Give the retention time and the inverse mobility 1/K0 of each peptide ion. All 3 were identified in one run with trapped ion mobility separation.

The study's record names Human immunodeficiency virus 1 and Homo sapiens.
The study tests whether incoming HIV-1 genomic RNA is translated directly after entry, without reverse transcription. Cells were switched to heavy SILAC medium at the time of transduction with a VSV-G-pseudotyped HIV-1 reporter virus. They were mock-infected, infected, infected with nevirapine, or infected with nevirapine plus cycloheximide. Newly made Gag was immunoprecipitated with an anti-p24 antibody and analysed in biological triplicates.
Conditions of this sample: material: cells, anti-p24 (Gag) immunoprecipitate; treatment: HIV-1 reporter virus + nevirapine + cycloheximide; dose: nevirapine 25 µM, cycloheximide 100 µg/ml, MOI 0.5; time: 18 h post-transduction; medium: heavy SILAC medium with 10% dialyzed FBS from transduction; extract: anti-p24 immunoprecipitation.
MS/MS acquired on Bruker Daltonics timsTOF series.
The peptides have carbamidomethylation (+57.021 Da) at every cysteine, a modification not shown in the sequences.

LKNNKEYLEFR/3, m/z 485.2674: 9.8 min, 1/K0 0.797
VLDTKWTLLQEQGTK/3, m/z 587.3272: 22.5 min, 1/K0 0.849
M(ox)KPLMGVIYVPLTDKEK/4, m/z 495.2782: 22.1 min, 1/K0 0.850